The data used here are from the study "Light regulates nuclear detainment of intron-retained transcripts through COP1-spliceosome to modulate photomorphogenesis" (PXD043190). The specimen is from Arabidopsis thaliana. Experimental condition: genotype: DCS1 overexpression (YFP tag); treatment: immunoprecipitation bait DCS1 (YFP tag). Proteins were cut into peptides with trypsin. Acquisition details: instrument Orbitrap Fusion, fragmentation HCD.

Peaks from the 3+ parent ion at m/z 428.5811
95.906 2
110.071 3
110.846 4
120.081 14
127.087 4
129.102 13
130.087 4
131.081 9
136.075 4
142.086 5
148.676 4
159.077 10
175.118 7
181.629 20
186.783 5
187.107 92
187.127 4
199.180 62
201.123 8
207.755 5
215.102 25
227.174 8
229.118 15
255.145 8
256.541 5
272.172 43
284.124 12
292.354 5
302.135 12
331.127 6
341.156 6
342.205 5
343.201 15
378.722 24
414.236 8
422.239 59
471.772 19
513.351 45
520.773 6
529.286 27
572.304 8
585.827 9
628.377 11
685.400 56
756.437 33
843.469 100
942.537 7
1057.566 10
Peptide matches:
- IIDVSAGDKIPR | 99%
Modifications: none
Formula: C56H98N16O18
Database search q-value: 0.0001
Neutral mass: 1282.721 Da
Peptide ends: one end was not made by the enzyme
Fragment annotation: 175.118 y1; 272.172 y2; 513.351 y4; 628.377 y5; 685.400 y6; 343.201 y6^2+; 756.437 y7; 378.722 y7^2+; 843.469 y8; 422.239 y8^2+; 942.537 y9; 471.772 y9^2+; 1057.566 y10; 529.286 y10^2+; 585.827 y11^2+; 227.174 b2; 342.205 b3; 255.145 y2-NH3; 520.773 y10-NH3^2+; 199.180 a2; 131.081 int. SA-CO; 159.077 int. SA; 187.107 int. VS; 201.123 int. ID-CO; 215.102 int. DV; 229.118 int. ID; 284.124 int. DVS-H2O; 302.135 int. DVS; 331.127 int. SAGD; 414.236 int. GDKI